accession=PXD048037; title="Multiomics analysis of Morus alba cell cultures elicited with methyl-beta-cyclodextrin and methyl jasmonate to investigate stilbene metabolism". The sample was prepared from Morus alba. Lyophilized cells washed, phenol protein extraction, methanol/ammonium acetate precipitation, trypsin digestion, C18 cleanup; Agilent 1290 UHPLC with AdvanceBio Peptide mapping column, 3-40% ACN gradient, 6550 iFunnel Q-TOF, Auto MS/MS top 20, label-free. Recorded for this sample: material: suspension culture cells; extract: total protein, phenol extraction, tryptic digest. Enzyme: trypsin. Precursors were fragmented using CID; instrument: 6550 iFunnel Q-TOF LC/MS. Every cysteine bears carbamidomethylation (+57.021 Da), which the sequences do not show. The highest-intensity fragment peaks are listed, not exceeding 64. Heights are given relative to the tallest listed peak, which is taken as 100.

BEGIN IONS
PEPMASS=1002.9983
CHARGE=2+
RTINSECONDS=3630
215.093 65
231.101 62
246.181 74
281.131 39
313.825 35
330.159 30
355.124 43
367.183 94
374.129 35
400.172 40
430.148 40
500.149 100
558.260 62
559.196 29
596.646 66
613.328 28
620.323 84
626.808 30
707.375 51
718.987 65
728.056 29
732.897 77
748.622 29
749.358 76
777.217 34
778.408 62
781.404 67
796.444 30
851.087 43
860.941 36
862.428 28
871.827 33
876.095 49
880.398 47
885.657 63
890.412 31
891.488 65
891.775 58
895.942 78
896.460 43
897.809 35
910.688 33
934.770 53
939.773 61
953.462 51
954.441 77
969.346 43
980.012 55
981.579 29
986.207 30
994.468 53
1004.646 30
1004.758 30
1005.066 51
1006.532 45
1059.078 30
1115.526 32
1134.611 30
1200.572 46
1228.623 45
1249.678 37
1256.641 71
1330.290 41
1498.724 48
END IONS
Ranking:
1. VDANEEVNKDLAAQFDVK (0.99)
PTMs: none
Calculated monoisotopic mass: 2003.9800 Da
Explained intensity: 20%
Bonds covered: 9 of 17
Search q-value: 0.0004
Residues the ladder does not order: A3-N8, A13-Q14, F15-D16, V17-K18
Matched peaks: 246.181 y2 +VK; 707.375 y6; 778.408 y7 +A; 891.488 y8 +L; 1006.532 y9 +D; 1134.611 y10 +K; 895.942 y16^2+; 953.462 y17^2+ +D; 749.358 b14^2+; 880.398 b16^2+ +FD; 994.468 precursor-17^2+